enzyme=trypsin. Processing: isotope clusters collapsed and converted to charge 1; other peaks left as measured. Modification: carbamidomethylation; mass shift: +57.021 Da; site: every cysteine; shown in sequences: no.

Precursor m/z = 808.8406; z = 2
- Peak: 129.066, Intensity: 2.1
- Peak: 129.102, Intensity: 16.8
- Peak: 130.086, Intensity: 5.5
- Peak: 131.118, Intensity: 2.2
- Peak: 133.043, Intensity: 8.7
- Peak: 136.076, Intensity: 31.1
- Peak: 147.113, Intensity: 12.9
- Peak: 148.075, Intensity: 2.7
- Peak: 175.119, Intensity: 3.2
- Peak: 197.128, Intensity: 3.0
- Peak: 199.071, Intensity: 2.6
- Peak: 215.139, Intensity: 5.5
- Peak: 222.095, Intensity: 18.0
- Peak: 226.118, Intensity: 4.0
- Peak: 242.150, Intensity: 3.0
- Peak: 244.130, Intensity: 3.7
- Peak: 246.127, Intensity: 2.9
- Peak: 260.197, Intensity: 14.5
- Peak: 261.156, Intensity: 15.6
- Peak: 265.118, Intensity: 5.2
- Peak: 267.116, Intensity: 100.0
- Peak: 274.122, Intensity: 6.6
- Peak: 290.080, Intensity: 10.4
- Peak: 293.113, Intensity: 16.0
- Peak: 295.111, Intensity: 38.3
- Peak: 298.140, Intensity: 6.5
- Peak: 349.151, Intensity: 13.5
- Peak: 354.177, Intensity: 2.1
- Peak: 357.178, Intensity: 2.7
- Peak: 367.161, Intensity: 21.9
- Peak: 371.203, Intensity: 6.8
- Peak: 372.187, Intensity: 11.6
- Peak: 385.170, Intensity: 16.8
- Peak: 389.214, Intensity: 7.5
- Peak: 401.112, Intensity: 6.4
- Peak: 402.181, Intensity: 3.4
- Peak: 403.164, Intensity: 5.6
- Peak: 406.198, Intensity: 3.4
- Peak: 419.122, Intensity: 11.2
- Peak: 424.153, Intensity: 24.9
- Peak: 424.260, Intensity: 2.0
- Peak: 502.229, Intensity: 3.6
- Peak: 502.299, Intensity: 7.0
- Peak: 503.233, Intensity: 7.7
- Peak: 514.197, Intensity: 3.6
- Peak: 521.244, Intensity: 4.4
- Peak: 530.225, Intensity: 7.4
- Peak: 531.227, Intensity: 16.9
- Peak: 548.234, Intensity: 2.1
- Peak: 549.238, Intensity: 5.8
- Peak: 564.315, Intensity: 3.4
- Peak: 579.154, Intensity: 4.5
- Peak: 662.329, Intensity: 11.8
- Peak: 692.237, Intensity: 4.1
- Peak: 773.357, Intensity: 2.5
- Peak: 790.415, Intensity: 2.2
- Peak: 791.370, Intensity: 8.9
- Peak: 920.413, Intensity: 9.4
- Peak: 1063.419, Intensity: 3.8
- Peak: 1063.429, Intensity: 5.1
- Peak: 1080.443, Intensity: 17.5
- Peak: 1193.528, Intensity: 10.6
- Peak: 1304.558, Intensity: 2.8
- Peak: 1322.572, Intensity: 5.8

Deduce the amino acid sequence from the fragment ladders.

The precursor sits at m/z 808.8406 with charge 2+, so the neutral mass is 1615.667 Da.

y series (read from the C-terminus; start 19.018, water plus a proton):
y1 147.113: +128.095 = K
y2 261.156: +114.043 = N
y3 389.214: +128.058 = Q
y4 502.299: +113.085 = L/I
y5 662.329: +160.030 = C(+57.02)
y6 791.370: +129.041 = E
y7 920.413: +129.043 = E
y8 1080.443: +160.030 = C(+57.02)
y9 1193.528: +113.085 = L/I
y10 1322.572: +129.044 = E
The last y ion falls 294.10 short of MH+, which corresponds to a gap that may be F + M(+15.99), or M + Y (this step gives no order)

For the b series, read from the N-terminus and start from a proton (1.007):
b2 295.111: +294.104 = a gap that may be F + M(+15.99), or M + Y (this step gives no order)
b3 424.153: +129.042 = E

That gives {294.104}ELCEECLQNK; these steps do not settle the rest. Each L may be isoleucine.

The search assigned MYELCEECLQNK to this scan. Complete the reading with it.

- MY: calculated 294.104, observed 294.104
The whole peptide comes to 1615.668 Da, against 1615.667 measured.

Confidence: 99%
Annotation: y1-H2O 129.102; y1-NH3 130.086; imm C(cam) 133.043; imm Y 136.076; y1 147.113; int LQ 242.150; y2-NH3 244.130; int LC-CO 246.127; y2 261.156; int YE-CO 265.118; a2 267.116; int LC 274.122; int CE 290.080; int YE 293.113; b2 295.111; y3-H2O 371.203; y3-NH3 372.187; y3 389.214; int CEE-H2O 401.112; int CLQ 402.181; int ELC 403.164; int YEL 406.198; int CEE 419.122; b3 424.153; y4 502.299; int CEEC 579.154; y5 662.329; y6-H2O 773.357; y6 791.370; y7 920.413; y8-NH3 1063.419; y8 1080.443; y9 1193.528; y10-H2O 1304.558; y10 1322.572